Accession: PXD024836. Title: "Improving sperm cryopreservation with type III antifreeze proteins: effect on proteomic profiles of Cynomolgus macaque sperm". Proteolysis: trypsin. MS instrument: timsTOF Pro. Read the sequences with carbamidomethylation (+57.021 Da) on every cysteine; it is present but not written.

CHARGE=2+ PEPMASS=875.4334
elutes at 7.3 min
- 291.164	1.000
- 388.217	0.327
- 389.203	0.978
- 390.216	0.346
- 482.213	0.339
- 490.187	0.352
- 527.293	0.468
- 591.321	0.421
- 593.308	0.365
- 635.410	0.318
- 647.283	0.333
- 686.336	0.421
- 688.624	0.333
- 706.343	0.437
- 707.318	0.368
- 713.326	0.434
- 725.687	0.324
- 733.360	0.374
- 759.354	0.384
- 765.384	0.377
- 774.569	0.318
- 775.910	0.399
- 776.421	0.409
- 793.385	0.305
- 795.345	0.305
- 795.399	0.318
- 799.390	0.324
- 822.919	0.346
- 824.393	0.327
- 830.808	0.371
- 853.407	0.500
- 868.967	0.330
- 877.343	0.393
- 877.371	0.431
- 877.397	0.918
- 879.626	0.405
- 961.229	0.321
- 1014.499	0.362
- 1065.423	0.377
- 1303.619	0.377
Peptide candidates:
#1 TTTPERPPAPENAPGSK, 0.90
Modifications: none
Mass error: -9.8 ppm
Cleavages seen: 4 of 16
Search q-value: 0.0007
Order not fixed by the main ion series: T1-R6, P7-A9, P10-A13, G15-K17
Fragment matches: y_3 at 291.16 | y_4 at 388.22 | b_6 at 686.34 | b_7-H2O at 765.38 | b_16-H2O^2+ at 793.39 | y_8 at 799.39 | y_9-NH3 at 853.41